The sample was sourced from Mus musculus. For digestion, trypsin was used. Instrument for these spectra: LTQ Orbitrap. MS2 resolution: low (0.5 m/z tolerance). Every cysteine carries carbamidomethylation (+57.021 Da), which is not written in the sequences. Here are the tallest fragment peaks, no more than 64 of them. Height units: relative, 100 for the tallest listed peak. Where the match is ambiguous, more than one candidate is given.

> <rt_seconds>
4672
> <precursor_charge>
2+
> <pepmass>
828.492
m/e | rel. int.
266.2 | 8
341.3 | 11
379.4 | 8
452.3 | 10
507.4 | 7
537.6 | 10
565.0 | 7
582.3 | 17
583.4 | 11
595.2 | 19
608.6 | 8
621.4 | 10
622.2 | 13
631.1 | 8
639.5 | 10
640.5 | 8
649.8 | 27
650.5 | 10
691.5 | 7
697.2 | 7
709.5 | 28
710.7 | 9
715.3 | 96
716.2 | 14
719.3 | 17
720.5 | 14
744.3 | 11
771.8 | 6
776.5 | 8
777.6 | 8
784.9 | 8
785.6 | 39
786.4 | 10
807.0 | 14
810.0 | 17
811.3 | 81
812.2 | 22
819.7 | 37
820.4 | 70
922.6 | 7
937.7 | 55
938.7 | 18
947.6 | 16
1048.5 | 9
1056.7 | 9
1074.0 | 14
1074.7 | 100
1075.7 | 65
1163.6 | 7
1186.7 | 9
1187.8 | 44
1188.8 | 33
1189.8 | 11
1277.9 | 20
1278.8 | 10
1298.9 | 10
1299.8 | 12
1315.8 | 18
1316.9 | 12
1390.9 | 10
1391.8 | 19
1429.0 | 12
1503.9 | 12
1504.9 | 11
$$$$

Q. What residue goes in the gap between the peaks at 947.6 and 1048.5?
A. The peaks are 100.9 apart, matching threonine (T) with residue mass 101.0.

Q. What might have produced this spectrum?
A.
#1 NILQLHDLTTGALLK[Label:13C(6)] - almost certain, 99%

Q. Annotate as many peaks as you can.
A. 1074.7 (y(10)), 715.3 (y(13)++), 820.4 (prec-NH3++), 1075.7 (y(10) 13C), 937.7 (y(9)), 1187.8 (y(11)), 819.7 (prec-H2O++), 1188.8 (y(11) 13C), 709.5 (y(7)), 1277.9 (b(12)), 1315.8 (y(12)), 938.7 (y(9) 13C), 582.3 (b(5)), 719.3 (b(6)), 947.6 (b(8)), 1503.9 (b(14)), 1429.0 (y(13)), 1316.9 (y(12) 13C), 341.3 (b(3)), 1504.9 (b(14) 13C), 639.5 (b(12)++), 1390.9 (b(13)), 1278.8 (b(12) 13C), 452.3 (b(4)-NH3), 1056.7 (y(10)-H2O), 1048.5 (b(9)), 266.2 (y(2)), 379.4 (y(3)), 608.6 (y(6)), 507.4 (y(5)), 771.8 (y(14)++)

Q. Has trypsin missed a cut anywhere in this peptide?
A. None present.

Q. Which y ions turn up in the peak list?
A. y2, y3, y5, y6, y7, y9, y10, y11, y12, y13 and y14.

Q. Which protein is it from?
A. Prolyl endopeptidase (Prep, Q9QUR6), residues 359 to 373.

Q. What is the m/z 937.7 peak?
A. m/z 937.7 is identified as y(9), representing the last 9 residues (DLTTGALLK), charge 1+.